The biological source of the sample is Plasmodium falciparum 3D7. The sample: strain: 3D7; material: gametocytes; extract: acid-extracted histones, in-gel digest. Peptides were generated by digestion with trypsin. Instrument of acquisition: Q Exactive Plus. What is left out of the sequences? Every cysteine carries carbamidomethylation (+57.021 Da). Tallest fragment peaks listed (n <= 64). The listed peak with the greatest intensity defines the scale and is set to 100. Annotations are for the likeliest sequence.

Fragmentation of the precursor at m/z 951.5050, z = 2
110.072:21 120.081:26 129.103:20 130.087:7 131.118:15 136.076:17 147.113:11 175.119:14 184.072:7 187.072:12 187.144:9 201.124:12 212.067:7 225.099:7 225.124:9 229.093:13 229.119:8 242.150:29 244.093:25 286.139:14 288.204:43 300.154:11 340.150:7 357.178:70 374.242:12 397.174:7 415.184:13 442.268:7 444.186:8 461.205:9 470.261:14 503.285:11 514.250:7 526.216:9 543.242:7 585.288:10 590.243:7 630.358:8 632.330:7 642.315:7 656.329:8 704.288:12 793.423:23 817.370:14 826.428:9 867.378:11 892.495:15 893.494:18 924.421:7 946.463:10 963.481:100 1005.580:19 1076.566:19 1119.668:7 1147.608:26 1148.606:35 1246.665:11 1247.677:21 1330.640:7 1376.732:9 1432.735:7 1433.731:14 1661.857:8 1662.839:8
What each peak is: y1 = 147.113, y3 = 374.242, y4 = 503.285, y5 = 632.330, y8 = 963.481, y9 = 1076.566, y10 = 1147.608, y11 = 1246.665, y13 = 1432.735, b2 = 242.150, b3 = 357.178, b4 = 470.261, b6 = 656.329, b8 = 826.428, y1-H2O = 129.103, y1-NH3 = 130.087, y8-NH3 = 946.463, b2-NH3 = 225.124, b3-NH3 = 340.150, a4 = 442.268, int(GE) = 187.072, int(DL-CO) = 201.124, int(DL) = 229.119, int(QD) = 244.093, int(DLG) = 286.139, int(LGE) = 300.154, int(DLGE) = 415.184, int(PSFE) = 461.205, int(PSFEE) = 590.243, int(PSFEEN) = 704.288, immonium F = 120.081, y10 isotope = 1148.606
ID: IQDLGEVAIPSFEENIK (prob. 90%)
Modified residues: none
Precursor error: +9.1 ppm
Share of listed intensity explained: 59%
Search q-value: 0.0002
Protein match: Osmiophilic body protein G377 (PF3D7_1250100, Q8I4T3)
Residues: 1730-1746
Precursor neutral mass: 1900.995 Da
Likely also present: NNNTVSHVIEDHDEEILVYLNDIR, charge 3, m/z 951.14; its peaks: y1 = 175.119, b2 = 229.093, y2 = 288.204, b4 = 444.186, y5 = 630.358, y6 = 793.423, y7 = 892.495, y8 = 1005.580